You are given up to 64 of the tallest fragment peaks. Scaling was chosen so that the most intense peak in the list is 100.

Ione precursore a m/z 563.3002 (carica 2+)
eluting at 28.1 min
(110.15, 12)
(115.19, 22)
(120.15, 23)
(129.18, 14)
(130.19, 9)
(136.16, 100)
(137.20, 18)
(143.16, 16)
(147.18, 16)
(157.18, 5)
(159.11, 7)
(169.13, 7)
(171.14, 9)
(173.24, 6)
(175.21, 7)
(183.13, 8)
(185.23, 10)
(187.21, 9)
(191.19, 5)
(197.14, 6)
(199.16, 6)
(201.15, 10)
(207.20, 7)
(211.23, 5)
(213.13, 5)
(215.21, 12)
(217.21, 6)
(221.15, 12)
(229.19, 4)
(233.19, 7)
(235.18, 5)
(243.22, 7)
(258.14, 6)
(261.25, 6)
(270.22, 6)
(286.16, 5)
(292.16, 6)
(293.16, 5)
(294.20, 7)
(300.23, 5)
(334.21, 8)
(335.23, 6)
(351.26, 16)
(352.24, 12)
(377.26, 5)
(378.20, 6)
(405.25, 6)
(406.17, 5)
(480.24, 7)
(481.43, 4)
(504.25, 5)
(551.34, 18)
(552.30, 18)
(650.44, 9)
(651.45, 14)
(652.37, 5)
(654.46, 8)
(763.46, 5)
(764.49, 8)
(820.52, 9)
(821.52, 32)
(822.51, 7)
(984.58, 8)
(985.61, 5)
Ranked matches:
* AAYGLVAEGFK [0.99]
Modifications: none; Theoretical neutral mass: 1124.5866 Da; Mass error: -0.7 ppm; Bond coverage: 9 of 10; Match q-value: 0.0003; Organism: Apis mellifera; Neutral mass: 1124.586 Da
Interpreted peaks:
(110.15, 12) (unknown)
(115.19, 22) (a2)
(120.15, 23) (immonium F)
(129.18, 14) (y1-H2O)
(130.19, 9) (unknown)
(136.16, 100) (immonium Y)
(137.20, 18) (unknown)
(143.16, 16) (b2)
(147.18, 16) (y1)
(157.18, 5) (unknown)
(159.11, 7) (unknown)
(169.13, 7) (unknown)
(171.14, 9) (unknown)
(173.24, 6) (unknown)
(175.21, 7) (unknown)
(183.13, 8) (unknown)
(185.23, 10) (unknown)
(187.21, 9) (unknown)
(191.19, 5) (unknown)
(197.14, 6) (unknown)
(199.16, 6) (unknown)
(201.15, 10) (unknown)
(207.20, 7) (unknown)
(211.23, 5) (unknown)
(213.13, 5) (unknown)
(215.21, 12) (unknown)
(217.21, 6) (unknown)
(221.15, 12) (unknown)
(229.19, 4) (unknown)
(233.19, 7) (unknown)
(235.18, 5) (unknown)
(243.22, 7) (unknown)
(258.14, 6) (unknown)
(261.25, 6) (unknown)
(270.22, 6) (unknown)
(286.16, 5) (unknown)
(292.16, 6) (unknown)
(293.16, 5) (unknown)
(294.20, 7) (y2)
(300.23, 5) (unknown)
(334.21, 8) (y3-NH3)
(335.23, 6) (unknown)
(351.26, 16) (y3)
(352.24, 12) (unknown)
(377.26, 5) (unknown)
(378.20, 6) (unknown)
(405.25, 6) (unknown)
(406.17, 5) (unknown)
(480.24, 7) (y4)
(481.43, 4) (unknown)
(504.25, 5) (unknown)
(551.34, 18) (y5)
(552.30, 18) (unknown)
(650.44, 9) (y6)
(651.45, 14) (unknown)
(652.37, 5) (unknown)
(654.46, 8) (unknown)
(763.46, 5) (y7)
(764.49, 8) (unknown)
(820.52, 9) (y8)
(821.52, 32) (unknown)
(822.51, 7) (unknown)
(984.58, 8) (unknown)
(985.61, 5) (unknown)

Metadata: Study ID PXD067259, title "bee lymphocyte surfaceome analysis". The sample originates from Apis mellifera. Recorded for this sample: material: hemocytes; extract: cell-surface tryptic shaving peptides. The protease here was trypsin. For these measurements the instrument was Orbitrap Exploris 240 and fragmentation was done by HCD. MS2 resolution: low (0.5 m/z tolerance).